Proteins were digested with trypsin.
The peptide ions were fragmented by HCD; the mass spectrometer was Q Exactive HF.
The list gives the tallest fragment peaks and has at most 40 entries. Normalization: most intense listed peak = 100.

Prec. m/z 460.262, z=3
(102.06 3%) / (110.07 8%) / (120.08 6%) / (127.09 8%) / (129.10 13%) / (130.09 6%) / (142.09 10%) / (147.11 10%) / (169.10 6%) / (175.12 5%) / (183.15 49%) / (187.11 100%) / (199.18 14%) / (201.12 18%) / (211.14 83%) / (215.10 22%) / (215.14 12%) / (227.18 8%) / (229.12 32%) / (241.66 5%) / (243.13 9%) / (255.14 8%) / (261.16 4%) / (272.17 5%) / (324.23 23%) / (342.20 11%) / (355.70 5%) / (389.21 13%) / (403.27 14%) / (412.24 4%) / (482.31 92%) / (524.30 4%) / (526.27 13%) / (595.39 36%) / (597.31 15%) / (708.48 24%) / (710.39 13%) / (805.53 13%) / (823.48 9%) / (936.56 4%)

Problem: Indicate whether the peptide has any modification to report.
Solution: No modifications to list.

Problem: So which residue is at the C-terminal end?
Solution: Lysine (K)

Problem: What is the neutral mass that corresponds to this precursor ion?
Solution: 1377.764 Da, calculated as (m/z − 1.00728) × 3.

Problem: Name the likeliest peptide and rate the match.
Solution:
  DVVELLLAHGANK: 99%

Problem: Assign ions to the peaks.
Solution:
m/z 102.06: imm E
m/z 110.07: imm H
m/z 129.10: y1-H2O
m/z 130.09: y1-NH3
m/z 147.11: y1
m/z 187.11: a2
m/z 215.10: b2
m/z 261.16: y2
m/z 342.20: int(VEL)
m/z 355.70: y7^2+
m/z 389.21: y4
m/z 412.24: y8^2+
m/z 524.30: b10^2+
m/z 526.27: y5
m/z 597.31: y6
m/z 710.39: y7
m/z 823.48: y8
m/z 936.56: y9

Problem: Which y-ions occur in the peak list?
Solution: y1, y2, y4, y5, y6, y7, y8 and y9.

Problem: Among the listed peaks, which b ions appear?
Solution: b2 and b10.

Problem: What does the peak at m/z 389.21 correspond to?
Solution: At m/z 389.21 the ion is y4, which denotes the last 4 residues (GANK), charge 1+.